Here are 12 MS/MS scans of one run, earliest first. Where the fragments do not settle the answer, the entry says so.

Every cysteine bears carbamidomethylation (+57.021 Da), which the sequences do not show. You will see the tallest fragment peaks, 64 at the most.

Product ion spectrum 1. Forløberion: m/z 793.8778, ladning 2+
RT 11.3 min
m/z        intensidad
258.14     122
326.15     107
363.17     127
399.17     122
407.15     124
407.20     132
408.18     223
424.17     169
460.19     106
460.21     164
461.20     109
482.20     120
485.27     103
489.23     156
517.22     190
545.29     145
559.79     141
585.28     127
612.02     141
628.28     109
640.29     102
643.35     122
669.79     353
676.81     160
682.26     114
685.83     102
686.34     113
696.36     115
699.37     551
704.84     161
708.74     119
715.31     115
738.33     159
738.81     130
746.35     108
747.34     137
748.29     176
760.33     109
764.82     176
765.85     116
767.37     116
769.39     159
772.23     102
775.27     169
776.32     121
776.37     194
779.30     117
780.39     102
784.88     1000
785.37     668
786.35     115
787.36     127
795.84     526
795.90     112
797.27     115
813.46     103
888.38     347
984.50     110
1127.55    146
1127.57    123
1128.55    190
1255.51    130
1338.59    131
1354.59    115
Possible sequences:
1. ESDKGEELGPGNVQK | 0.35
Explained peaks:
| m/z | ion |
|---|---|
| 784.88 | precursor-H2O²⁺ |
| 785.37 | precursor-NH3²⁺ |
| 699.37 | y7 |
| 888.38 | b8 |
| 517.22 | b5 |
| 460.21 | b4 |
| 489.23 | a5 |
| 545.29 | y5 |
| 1127.57 | y11 |
| 258.14 | y2-NH3 |
| 686.34 | y13²⁺ isotope |
| 685.83 | y13²⁺ |

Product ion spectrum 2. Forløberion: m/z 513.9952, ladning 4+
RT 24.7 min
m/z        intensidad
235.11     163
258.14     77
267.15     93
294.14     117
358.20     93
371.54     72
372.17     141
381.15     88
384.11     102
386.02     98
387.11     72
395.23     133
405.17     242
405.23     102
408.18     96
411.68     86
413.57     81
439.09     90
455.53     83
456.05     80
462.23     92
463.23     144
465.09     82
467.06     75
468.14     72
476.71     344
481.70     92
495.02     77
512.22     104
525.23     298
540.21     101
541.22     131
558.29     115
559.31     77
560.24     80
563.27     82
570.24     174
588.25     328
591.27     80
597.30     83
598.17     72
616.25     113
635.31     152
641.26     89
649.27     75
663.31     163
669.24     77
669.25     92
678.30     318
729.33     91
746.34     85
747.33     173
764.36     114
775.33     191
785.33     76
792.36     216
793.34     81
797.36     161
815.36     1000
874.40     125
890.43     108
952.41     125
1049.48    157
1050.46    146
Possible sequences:
1. KFFQ[Ammonia-loss]EEVIPHHSEWEK | 0.70
Explained peaks:
| m/z | ion |
|---|---|
| 815.36 | y6 |
| 476.71 | y7²⁺ |
| 588.25 | internal-PHHSE |
| 678.30 | y5 |
| 525.23 | y8²⁺ |
| 792.36 | b6 |
| 775.33 | b6-NH3 |
| 663.31 | b5 |
| 797.36 | y6-H2O |
| 1049.48 | y8 |
| 372.17 | internal-PHH |
| 395.23 | a3 |
| 874.40 | b7-NH3 |
| 952.41 | y7 |
| 405.23 | b3-H2O |
| 540.21 | internal-HSEW |
| 408.18 | y6²⁺ |
| 462.23 | y3 |
| 591.27 | y4 |
| 258.14 | y2-H2O |

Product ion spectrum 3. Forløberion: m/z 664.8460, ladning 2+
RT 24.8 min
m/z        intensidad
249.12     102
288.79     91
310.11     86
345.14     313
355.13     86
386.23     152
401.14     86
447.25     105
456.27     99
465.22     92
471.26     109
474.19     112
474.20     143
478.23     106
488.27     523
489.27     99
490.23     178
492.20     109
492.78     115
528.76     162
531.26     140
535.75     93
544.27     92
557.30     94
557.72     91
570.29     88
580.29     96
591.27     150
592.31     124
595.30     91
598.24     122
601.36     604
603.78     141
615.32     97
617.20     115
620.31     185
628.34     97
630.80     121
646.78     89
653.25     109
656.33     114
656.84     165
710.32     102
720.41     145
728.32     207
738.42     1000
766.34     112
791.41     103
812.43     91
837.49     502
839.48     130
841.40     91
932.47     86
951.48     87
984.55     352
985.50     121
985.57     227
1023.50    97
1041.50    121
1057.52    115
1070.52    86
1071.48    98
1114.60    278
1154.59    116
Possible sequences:
1. TNEFVHINNLK | 0.99
PTMs: none
Elemental formula: C59H93N17O18
Theoretical neutral mass: 1327.6884 Da
Matched intensity: 49%
Specificity: one end was not made by the enzyme
Explained peaks:
| m/z | ion |
|---|---|
| 738.42 | y6 |
| 601.36 | y5 |
| 488.27 | y4 |
| 837.49 | y7 |
| 984.55 | y8 |
| 345.14 | b3 |
| 728.32 | b6 |
| 490.23 | internal-NEFV |
| 656.84 | precursor-NH3²⁺ isotope |
| 591.27 | b5 |
| 474.20 | b4-H2O |
| 492.78 | y8²⁺ |
| 656.33 | precursor-NH3²⁺ |
| 492.20 | b4 |
| 471.26 | y4-NH3 |
| 478.23 | b8²⁺ |
| 710.32 | b6-H2O |
| 557.30 | y9²⁺ |
| 841.40 | b7 |

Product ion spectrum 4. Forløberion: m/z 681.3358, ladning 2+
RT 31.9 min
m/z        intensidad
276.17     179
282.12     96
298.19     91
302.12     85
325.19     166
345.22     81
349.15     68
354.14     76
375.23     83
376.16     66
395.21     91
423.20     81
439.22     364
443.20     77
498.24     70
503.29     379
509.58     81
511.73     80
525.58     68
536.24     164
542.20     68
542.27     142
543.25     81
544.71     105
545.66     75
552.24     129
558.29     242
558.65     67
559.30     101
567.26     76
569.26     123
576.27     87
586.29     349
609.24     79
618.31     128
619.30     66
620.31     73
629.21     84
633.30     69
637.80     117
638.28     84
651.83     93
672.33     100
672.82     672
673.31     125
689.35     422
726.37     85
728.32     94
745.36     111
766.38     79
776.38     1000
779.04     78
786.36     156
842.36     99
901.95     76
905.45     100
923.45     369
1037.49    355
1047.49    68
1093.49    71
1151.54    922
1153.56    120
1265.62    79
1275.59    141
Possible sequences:
1. PLNNFSADQVTR | 0.99
PTMs: none
Elemental formula: C58H92N18O20
Theoretical neutral mass: 1360.6735 Da
Matched intensity: 60%
Specificity: one end was not made by the enzyme
Explained peaks:
| m/z | ion |
|---|---|
| 776.38 | y7 |
| 1151.54 | y10 |
| 672.82 | precursor-NH3²⁺ |
| 689.35 | y6 |
| 503.29 | y4 |
| 923.45 | y8 |
| 439.22 | b4 |
| 1037.49 | y9 |
| 586.29 | b5 |
| 276.17 | y2 |
| 325.19 | b3 |
| 618.31 | y5 |
| 673.31 | b6 |
| 569.26 | b5-NH3 |
| 905.45 | y8-H2O |
| 672.33 | precursor-H2O²⁺ |
| 842.36 | b8-NH3 |
| 576.27 | y10²⁺ |
| 375.23 | y3 |
| 567.26 | y10-H2O²⁺ |
| 349.15 | internal-NFS |

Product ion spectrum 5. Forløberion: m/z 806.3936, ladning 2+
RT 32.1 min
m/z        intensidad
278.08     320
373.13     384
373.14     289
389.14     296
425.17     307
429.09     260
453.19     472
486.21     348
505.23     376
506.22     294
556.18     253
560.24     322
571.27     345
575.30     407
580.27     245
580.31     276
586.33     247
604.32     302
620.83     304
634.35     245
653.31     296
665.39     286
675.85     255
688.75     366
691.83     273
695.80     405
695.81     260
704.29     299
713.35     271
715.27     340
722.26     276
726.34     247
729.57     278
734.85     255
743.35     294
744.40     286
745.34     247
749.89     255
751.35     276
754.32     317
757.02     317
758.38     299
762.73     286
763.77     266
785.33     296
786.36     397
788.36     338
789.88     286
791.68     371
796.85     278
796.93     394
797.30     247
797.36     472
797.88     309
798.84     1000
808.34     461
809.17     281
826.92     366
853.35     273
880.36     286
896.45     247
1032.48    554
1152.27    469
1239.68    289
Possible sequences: no peptide assigned

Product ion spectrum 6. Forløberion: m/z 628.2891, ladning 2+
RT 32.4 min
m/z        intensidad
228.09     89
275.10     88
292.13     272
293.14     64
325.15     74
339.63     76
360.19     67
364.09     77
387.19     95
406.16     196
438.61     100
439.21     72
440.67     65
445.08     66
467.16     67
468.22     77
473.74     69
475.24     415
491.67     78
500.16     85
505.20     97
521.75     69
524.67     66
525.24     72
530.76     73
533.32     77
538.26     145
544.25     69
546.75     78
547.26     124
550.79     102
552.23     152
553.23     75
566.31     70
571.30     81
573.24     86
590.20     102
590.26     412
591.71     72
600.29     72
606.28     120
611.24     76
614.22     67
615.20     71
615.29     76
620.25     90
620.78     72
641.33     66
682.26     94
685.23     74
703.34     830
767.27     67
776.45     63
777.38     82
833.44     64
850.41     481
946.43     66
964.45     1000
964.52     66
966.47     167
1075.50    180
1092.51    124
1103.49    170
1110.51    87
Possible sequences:
1. YQNFLDYHR | 0.99
PTMs: none
Elemental formula: C58H78N16O16
Theoretical neutral mass: 1254.5782 Da
Matched intensity: 51%
Specificity: one end was not made by the enzyme
Explained peaks:
| m/z | ion |
|---|---|
| 964.45 | y7 |
| 703.34 | y5 |
| 850.41 | y6 |
| 475.24 | y3 |
| 590.26 | y4 |
| 292.13 | b2 |
| 406.16 | b3 |
| 1075.50 | y8-NH3 |
| 1092.51 | y8 |
| 275.10 | b2-NH3 |
| 573.24 | y4-NH3 |
| 546.75 | y8²⁺ |
| 553.23 | b4 |
| 525.24 | a4 |
| 946.43 | y7-H2O |

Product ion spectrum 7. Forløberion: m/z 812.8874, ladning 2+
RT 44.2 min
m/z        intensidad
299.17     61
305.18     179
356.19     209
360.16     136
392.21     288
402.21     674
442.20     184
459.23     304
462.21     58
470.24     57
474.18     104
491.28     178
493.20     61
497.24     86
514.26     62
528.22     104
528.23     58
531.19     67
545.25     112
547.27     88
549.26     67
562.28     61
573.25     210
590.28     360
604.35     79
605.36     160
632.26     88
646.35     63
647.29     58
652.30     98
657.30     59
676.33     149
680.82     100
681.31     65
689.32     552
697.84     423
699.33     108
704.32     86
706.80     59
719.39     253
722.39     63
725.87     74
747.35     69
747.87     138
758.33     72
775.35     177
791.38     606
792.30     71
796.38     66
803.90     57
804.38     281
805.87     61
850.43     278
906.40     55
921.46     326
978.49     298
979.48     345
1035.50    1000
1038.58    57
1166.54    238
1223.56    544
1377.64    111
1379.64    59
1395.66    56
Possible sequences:
1. [Carbamyl]-MVKGMGGAMDLVSSAK | 0.45
2. MVK[Carbamyl]GMGGAMDLVSSAK | 0.45
Same sequence; the site is what is uncertain.
Explained peaks for the first candidate:
| m/z | ion |
|---|---|
| 1035.50 | y11 |
| 402.21 | b3 |
| 1223.56 | y13 |
| 590.28 | b5 |
| 979.48 | y10 isotope |
| 921.46 | y9 |
| 459.23 | b4 |
| 978.49 | y10 |
| 392.21 | y4 |
| 804.38 | precursor-NH3²⁺ |
| 850.43 | y8 |
| 719.39 | y7 |
| 1166.54 | y12 |
| 573.25 | b5-NH3 |
| 442.20 | b4-NH3 |
| 305.18 | y3 |
| 491.28 | y5 |
| 775.35 | b8 |
| 676.33 | y14²⁺ |
| 652.30 | b13-NH3²⁺ |
| 704.32 | b7 |
| 604.35 | y6 |
| 725.87 | y15²⁺ |
| 758.33 | b8-NH3 |
| 647.29 | b6 |
| 906.40 | b9 |

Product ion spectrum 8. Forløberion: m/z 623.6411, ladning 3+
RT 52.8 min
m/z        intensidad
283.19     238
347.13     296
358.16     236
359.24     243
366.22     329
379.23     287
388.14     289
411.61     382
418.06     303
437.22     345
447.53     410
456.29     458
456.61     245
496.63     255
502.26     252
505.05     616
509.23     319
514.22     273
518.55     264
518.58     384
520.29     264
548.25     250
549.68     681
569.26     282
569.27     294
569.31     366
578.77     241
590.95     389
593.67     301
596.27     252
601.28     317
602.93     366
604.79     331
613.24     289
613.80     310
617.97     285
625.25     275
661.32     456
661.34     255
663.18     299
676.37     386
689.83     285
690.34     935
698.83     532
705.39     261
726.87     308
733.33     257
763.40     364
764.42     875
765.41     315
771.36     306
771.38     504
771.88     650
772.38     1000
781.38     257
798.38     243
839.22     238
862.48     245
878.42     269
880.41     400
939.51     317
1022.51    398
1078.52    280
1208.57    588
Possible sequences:
1. LDVYGIADCVSHT[Dehydrated]PALR | 0.80
2. LDVYGIADCVS[Dehydrated]HTPALR | 0.05
Same sequence; the site is what is uncertain.
Explained peaks for the first candidate:
| m/z | ion |
|---|---|
| 772.38 | y14²⁺ 2nd isotope |
| 771.88 | y14²⁺ isotope |
| 1208.57 | y11 |
| 771.38 | y14²⁺ |
| 456.29 | y4 |
| 1022.51 | y9 |
| 676.37 | y6 |
| 604.79 | y11²⁺ |
| 569.27 | y10²⁺ |
| 617.97 | precursor-NH3³⁺ |
| 689.83 | y13²⁺ |
| 878.42 | y16²⁺ |
| 661.34 | y12²⁺ |
| 596.27 | y11-NH3²⁺ |
| 862.48 | y8 |
| 359.24 | y3 |

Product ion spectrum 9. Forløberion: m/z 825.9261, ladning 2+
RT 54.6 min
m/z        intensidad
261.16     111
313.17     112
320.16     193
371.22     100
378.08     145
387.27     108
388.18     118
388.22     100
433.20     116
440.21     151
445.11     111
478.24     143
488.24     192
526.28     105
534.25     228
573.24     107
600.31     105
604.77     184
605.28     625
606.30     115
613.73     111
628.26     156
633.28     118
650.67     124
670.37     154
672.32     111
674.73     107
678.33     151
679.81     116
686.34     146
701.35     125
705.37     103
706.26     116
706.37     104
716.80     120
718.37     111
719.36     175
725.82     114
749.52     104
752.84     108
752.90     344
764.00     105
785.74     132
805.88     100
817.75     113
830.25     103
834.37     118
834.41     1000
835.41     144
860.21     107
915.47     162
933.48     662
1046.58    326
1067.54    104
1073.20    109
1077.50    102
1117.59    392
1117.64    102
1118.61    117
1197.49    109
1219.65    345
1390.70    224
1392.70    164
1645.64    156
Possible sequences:
1. FLGDTALVENLETTK | 0.99
PTMs: none
Elemental formula: C73H119N17O26
Theoretical neutral mass: 1649.8512 Da
Matched intensity: 38%
Specificity: one end was not made by the enzyme
Explained peaks:
| m/z | ion |
|---|---|
| 834.41 | y7 |
| 933.48 | y8 |
| 605.28 | b6 |
| 1117.59 | y10 |
| 1046.58 | y9 |
| 534.25 | b5 |
| 1390.70 | y13 |
| 915.47 | y8-H2O |
| 478.24 | y4 |
| 433.20 | b4 |
| 261.16 | b2 |
| 718.37 | b7 |
| 705.37 | y6 |

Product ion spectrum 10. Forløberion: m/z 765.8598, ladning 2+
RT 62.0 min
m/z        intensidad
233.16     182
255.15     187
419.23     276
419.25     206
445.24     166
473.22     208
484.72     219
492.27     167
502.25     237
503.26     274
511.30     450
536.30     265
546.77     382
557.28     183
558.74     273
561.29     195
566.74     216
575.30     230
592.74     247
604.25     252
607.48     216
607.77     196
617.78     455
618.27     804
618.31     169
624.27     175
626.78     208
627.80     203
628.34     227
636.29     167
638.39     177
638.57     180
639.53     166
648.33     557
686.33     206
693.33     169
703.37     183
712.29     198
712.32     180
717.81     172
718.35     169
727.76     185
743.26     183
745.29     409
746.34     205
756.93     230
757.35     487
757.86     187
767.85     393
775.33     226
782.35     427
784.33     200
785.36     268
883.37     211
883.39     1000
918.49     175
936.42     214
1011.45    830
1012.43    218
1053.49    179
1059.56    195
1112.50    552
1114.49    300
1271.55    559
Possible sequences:
1. FLGTTQTASYCGPK | 0.80
Explained peaks:
| m/z | ion |
|---|---|
| 883.39 | y8 |
| 1011.45 | y9 |
| 648.33 | b6 |
| 1112.50 | y10 |
| 757.35 | precursor-NH3²⁺ |
| 782.35 | y7 |
| 419.23 | b4 |
| 626.78 | y12-H2O²⁺ |
| 233.16 | a2 |
| 1053.49 | b10-NH3 |
| 624.27 | y5 |

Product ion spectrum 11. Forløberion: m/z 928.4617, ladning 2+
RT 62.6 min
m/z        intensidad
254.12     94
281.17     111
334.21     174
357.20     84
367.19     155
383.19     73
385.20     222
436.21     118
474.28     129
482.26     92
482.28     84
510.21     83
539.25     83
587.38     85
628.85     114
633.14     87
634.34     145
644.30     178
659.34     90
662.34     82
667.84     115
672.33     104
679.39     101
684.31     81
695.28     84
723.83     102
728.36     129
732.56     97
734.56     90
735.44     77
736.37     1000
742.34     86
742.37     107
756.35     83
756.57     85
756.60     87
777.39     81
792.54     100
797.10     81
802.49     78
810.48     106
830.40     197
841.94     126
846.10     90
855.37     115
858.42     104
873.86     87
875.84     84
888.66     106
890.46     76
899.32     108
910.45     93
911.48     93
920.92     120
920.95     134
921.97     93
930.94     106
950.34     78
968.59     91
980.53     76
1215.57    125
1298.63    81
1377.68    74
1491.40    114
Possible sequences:
1. SPSLPPTSPCPALAFWK | 0.60
Explained peaks:
| m/z | ion |
|---|---|
| 736.37 | y13²⁺ |
| 367.19 | b4-H2O |
| 254.12 | b3-H2O |
| 482.26 | b5 |
| 662.34 | b7-H2O |

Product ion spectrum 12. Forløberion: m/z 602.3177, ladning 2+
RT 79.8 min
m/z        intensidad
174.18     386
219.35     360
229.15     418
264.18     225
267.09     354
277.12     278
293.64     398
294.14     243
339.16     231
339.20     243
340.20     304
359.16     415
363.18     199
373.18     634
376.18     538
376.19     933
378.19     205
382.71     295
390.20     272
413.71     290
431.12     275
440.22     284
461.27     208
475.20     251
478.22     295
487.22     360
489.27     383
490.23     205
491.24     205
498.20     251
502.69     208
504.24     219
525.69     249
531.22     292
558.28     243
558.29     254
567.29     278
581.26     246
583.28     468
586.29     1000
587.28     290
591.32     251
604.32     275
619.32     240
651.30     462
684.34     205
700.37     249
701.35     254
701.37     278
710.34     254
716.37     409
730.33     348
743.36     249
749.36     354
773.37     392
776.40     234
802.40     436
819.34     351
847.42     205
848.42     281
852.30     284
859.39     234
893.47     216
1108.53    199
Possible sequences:
1. VFEINPFQPL | 0.40
Explained peaks:
| m/z | ion |
|---|---|
| 586.29 | b5-NH3 |
| 376.18 | b3 |
| 489.27 | b4 |
| 700.37 | b6 |
| 847.42 | b7 |

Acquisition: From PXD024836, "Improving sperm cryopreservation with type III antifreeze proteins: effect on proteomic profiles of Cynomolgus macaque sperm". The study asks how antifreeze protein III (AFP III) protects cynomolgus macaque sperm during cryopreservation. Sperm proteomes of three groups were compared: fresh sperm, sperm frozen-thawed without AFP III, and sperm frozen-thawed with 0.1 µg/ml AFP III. Recorded for this sample: organism: Macaca fascicularis; material: sperm. Proteins were subjected to digestion with trypsin. The peptides were measured on timsTOF Pro.